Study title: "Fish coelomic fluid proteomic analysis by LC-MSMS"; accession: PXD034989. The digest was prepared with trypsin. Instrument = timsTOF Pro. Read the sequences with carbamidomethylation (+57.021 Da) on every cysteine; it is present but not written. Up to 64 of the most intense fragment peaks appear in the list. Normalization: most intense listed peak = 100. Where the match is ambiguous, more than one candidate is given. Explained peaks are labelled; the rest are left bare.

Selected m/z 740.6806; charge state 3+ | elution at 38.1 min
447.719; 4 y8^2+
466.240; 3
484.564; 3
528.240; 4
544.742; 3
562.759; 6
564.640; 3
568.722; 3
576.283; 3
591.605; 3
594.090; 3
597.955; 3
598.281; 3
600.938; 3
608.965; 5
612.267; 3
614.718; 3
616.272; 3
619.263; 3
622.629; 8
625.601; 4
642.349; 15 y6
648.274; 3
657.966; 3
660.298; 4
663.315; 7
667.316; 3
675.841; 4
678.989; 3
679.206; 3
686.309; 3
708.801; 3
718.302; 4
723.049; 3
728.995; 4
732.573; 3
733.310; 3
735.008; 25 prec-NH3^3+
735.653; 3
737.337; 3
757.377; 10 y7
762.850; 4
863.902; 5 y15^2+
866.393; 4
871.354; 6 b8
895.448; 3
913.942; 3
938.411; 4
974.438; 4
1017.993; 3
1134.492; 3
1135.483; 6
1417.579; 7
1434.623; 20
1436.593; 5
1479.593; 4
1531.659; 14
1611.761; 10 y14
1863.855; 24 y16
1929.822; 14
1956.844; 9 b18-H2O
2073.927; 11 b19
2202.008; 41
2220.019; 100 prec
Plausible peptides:
1) GEAVHDFDIIDNHDGTHTVK [90%]
Chemical formula: C95H142N28O34
Calculated monoisotopic mass: 2219.0243 Da
Mass error: -2.0 ppm
Bond coverage: 8 of 19
Source protein: Filamin-A-like (LOC113094715, A0A6P6P567)
Observed mass: 2219.020 Da